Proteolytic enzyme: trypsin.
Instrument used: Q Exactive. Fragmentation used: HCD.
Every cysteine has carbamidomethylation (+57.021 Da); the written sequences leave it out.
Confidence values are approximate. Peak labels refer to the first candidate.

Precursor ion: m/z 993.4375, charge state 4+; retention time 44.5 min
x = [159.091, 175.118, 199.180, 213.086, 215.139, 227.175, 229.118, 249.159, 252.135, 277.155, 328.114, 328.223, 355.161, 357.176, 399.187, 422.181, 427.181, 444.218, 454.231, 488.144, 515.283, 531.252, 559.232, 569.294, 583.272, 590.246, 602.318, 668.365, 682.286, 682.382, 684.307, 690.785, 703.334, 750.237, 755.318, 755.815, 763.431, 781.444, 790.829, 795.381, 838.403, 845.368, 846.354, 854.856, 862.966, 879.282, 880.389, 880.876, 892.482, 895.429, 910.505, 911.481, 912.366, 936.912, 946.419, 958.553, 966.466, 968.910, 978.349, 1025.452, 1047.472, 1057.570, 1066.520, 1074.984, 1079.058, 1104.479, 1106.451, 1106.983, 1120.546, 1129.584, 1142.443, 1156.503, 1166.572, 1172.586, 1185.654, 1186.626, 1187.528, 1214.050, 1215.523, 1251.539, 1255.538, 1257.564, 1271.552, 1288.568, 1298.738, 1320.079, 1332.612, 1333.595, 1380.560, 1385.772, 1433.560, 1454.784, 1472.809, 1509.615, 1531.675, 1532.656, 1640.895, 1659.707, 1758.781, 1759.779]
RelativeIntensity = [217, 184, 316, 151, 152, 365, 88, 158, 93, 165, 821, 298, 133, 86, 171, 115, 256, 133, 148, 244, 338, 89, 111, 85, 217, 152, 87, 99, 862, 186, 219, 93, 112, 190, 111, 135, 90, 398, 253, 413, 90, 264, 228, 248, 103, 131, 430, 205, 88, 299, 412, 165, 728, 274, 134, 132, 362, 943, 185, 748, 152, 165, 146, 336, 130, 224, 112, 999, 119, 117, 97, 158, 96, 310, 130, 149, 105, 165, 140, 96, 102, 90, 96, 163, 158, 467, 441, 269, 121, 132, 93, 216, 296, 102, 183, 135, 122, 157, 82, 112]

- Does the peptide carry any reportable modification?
  Yes, namely oxidation on M25.

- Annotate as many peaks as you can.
  175.118 is y1, 199.180 is a2, 213.086 is internal PD, 215.139 is internal IT, 227.175 is b2, 229.118 is internal VE, 249.159 is internal YI-CO, 277.155 is internal YI, 328.114 is internal PDD, 328.223 is b3, 355.161 is internal PEGA, 357.176 is internal LDQ, 422.181 is y3, 427.181 is internal PDDV, 454.231 is internal PEGAV, 488.144 is internal DCPD, 583.272 is internal PEGAVE, 590.246 is internal PDDVY, 682.286 is y5, 682.382 is b7, 690.785 is y11^2, 703.334 is internal PDDVYI, 755.318 is y12^2, 755.815 is y12^2 isotope, 763.431 is b8-H2O, 781.444 is b8, 790.829 is y13^2, 795.381 is y6, 846.354 is y14-NH3^2, 854.856 is y14^2, 880.389 is y22^3, 892.482 is b9-H2O, 910.505 is b9, 912.366 is y15^2, 936.912 is y16-CH4SO^2, 968.910 is y16^2, 1025.452 is y17^2, 1047.472 is y8, 1057.570 is b10, 1074.984 is y18-CH4SO^2, 1104.479 is y9, 1106.983 is y18^2, 1156.503 is y19^2, 1172.586 is b11, 1187.528 is y10-CH4SO, 1214.050 is y20^2, 1251.539 is y10, 1271.552 is y21^2, 1320.079 is y22^2, 1332.612 is b12, 1380.560 is y11, 1509.615 is y12, 1659.707 is b15, 1758.781 is b16, 1759.779 is b16 isotope

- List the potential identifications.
  1. LITPEGAVEFDCPDDVYILDQAEEM(+15.99)GHDLPYSCR (near certain)